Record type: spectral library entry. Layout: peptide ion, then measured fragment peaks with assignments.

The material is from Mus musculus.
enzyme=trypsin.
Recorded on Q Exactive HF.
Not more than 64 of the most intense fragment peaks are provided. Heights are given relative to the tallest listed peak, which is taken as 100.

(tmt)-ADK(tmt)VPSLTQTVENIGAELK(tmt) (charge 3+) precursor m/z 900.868
101.072 7 = Imm-Q,
110.072 9,
120.081 12,
136.076 6,
173.129 6 = SL-CO internal,
173.150 6,
175.119 6,
176.160 5,
185.092 5 = PS internal,
188.160 5,
201.124 7 = SL internal,
230.114 8 = TQ internal,
230.171 100 = tag ion,
244.094 7 = EN internal,
273.213 7 = a1,
301.208 8 = b1,
376.276 59 = y1,
387.251 13 = b3 2+,
416.235 29 = b2,
422.787 16,
436.785 26 = b4 2+,
457.334 5 = K(tmt)V internal,
458.282 7,
489.361 32 = y2,
514.830 9,
528.828 33 = b6 2+,
571.373 22,
576.362 5 = b7-H2O 2+,
585.370 24 = b7 2+,
600.394 5 = y3-H2O,
613.882 6,
618.406 19 = y3,
621.897 7,
626.889 14 = b8-H2O 2+,
635.400 6,
635.894 24 = b8 2+,
644.406 12,
685.927 13,
689.441 16 = y4,
690.918 13 = b9-H2O 2+,
699.924 35 = b9 2+,
715.436 8,
717.441 6,
728.443 18,
736.451 10,
741.442 36 = b10-H2O 2+,
746.463 68 = y5,
750.448 27 = b10 2+,
773.494 24 = b3,
790.976 7 = b11-H2O 2+,
799.983 6 = b11 2+,
844.568 15 = a4,
859.548 15 = y6,
864.504 11 = b12 2+,
869.533 5,
872.563 27 = b4,
921.528 5 = b13 2+,
973.591 14 = y7,
1056.648 6 = b6,
1085.615 5 = y8-NH3,
1102.635 11 = y8,
1141.743 5 = a7,
1169.733 5 = b7,
1201.702 6 = y9
Reliability: 99%

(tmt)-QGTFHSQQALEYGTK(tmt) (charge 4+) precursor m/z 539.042
101.072 10 = Imm-Q,
102.056 15 = Imm-E,
107.773 3,
110.072 41 = Imm-H,
119.050 5,
120.081 3 = Imm-F,
135.752 3,
136.076 100 = Imm-Y,
175.119 3,
181.061 3,
214.591 3,
214.603 5,
216.098 11 = SQ internal,
225.100 3 = HS internal,
230.171 36 = tag ion,
240.099 3,
258.672 12 = y3-H2O 2+,
376.276 52 = y1,
386.720 13,
400.717 29 = b5 2+,
410.236 3,
416.761 2,
430.236 11,
435.228 21 = b6-H2O 2+,
443.741 5,
444.234 34 = b6 2+,
452.748 12,
455.281 3,
463.309 12,
472.274 3,
477.324 24 = y2,
494.263 6,
499.256 33 = b7-H2O 2+,
507.770 3,
508.263 28 = b7 2+,
516.299 15 = b3,
516.337 25 = y3-H2O,
516.776 38,
517.332 3,
525.265 6,
534.346 42 = y3,
549.291 3,
558.296 12,
563.286 5 = b8-H2O 2+,
563.781 6 = b8-NH3 2+,
572.292 53 = b8 2+,
585.301 3,
598.807 5 = b9-H2O 2+,
607.812 29 = b9 2+,
635.375 11 = a4,
655.835 3 = b10-NH3 2+,
663.369 36 = b4,
679.400 5 = y4-H2O,
688.326 4,
697.410 13 = y4,
772.435 10 = a5,
800.426 14 = b5,
818.445 2,
887.455 9 = b6,
1027.938 3,
1339.086 3,
1361.536 3,
1765.192 3,
1984.951 3
Reliability: 99%

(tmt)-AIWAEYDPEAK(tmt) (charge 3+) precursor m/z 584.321
102.056 21 = Imm-E,
110.072 24,
119.050 7,
120.081 17,
124.087 6,
136.076 88 = Imm-Y,
155.082 3,
159.092 10 = Imm-W,
173.092 6 = AE-CO internal,
173.150 4,
176.160 4,
183.114 4,
185.092 8 = DP-CO internal,
188.160 4,
199.108 31 = PE-CO internal,
201.088 7 = AE internal,
213.087 6 = DP internal,
227.103 20 = PE internal,
230.171 69 = tag ion,
247.108 12,
265.119 4,
273.213 20 = a1,
275.103 6,
279.098 8 = YD internal,
287.192 3,
298.141 5 = PEA internal,
301.208 71 = b1,
301.689 3,
328.203 4 = y4-H2O 2+,
337.208 19 = y4 2+,
340.126 4,
375.273 4,
376.276 67 = y1,
386.297 22 = a2,
414.292 82 = b2,
430.252 4,
446.310 4,
447.314 100 = y2,
471.314 6,
477.324 4,
483.314 3,
505.319 9,
513.287 13,
523.270 4,
542.350 8,
556.382 5,
558.345 17 = y3-H2O,
572.376 14 = a3,
576.356 57 = y3,
600.372 62 = b3,
602.373 19,
615.293 6,
624.299 13,
643.414 6 = a4,
660.356 8,
671.410 54 = b4,
673.410 64 = y4,
732.418 4,
743.394 3,
761.405 11,
772.457 13 = a5,
800.452 44 = b5,
908.472 9,
1078.542 10 = b7
Reliability: 99%

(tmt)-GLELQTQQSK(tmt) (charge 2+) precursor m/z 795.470
101.072 17 = Imm-Q,
136.076 26,
173.150 5,
175.157 3,
176.161 4,
186.153 4,
188.160 15,
214.047 12,
214.061 5,
219.113 4,
225.124 4,
230.114 3 = QT internal,
230.171 100 = tag ion,
242.150 5 = LQ internal,
247.108 5,
259.198 5 = a1,
264.135 47,
287.192 28 = b1,
292.129 16,
302.585 10,
372.282 26 = a2,
376.276 39 = y1,
400.277 27 = b2,
421.173 12,
463.309 28 = y2,
501.324 26 = a3,
528.317 3,
529.320 76 = b3,
539.342 17,
574.340 5 = y3-NH3,
591.368 21 = y3,
614.409 12 = a4,
641.415 4,
642.404 35 = b4,
645.966 3,
659.429 11,
702.400 10 = y4-NH3,
719.428 9 = y4,
725.445 4,
742.467 12 = a5,
770.463 42 = b5,
786.455 3 = parent-H2O 2+,
820.477 30 = y5,
827.489 4,
840.474 3,
853.500 3 = b6-H2O,
871.508 10 = b6,
888.539 9,
927.500 4,
931.506 9 = y6-NH3,
948.532 11 = y6,
971.568 4 = a7,
981.557 4 = b7-H2O,
999.566 13 = b7,
1016.594 9,
1061.613 12 = y7,
1127.623 10 = b8,
1190.657 6 = y8,
1414.793 4,
1417.788 4,
1431.791 6,
1432.813 17,
1433.793 11,
1435.814 10
Reliability: 99%